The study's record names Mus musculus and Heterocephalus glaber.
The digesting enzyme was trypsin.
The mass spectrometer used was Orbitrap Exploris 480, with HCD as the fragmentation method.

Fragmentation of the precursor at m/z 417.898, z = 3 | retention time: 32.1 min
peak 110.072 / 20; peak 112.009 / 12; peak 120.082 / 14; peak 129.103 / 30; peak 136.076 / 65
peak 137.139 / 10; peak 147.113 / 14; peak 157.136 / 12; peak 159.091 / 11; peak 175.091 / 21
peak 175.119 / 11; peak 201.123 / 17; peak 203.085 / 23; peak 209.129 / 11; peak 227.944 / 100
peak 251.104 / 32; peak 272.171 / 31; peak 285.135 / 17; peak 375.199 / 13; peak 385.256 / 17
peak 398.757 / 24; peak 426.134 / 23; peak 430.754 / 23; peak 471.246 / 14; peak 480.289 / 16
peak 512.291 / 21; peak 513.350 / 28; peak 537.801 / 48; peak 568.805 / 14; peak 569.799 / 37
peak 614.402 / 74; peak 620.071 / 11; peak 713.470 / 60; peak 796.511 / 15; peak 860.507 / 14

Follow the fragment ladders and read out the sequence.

Precursor m/z 417.898 at 3+ works out to 1250.672 Da neutral mass.

Reading the y ions from the C-terminus, with water plus a proton (19.018) as the start:
y1 175.119: +156.101 = R
y2 272.171: +97.052 = P
y3 385.256: +113.085 = L/I
y4 513.350: +128.094 = K
y5 614.402: +101.052 = T
y6 713.470: +99.068 = V
y7 860.507: +147.037 = M(+15.99)
From the last y ion up to MH+: 391.17 = a gap (residues unknown)

What the steps support is [391.17]M(+15.99)VTKLPR; they leave the rest open. Any L could be I.

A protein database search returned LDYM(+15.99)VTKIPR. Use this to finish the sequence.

Gap 391.17 -> LDY (391.174)
The peptide's calculated mass is 1250.669 Da.

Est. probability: 99%
Assigned peaks:
| m/z | ion |
|---|---|
| 175.12 | y1 |
| 272.17 | y2 |
| 385.26 | y3 |
| 513.35 | y4 |
| 614.40 | y5 |
| 713.47 | y6 |
| 860.51 | y7 |
| 430.75 | y7 2+ |
| 512.29 | y8 2+ |
| 569.80 | y9 2+ |
| 398.76 | y7-CH4SO 2+ |
| 480.29 | y8-CH4SO 2+ |
| 537.80 | y9-CH4SO 2+ |
| 201.12 | a2 |
| 426.13 | internal DYM(+15.99) |
| 136.08 | immonium Y |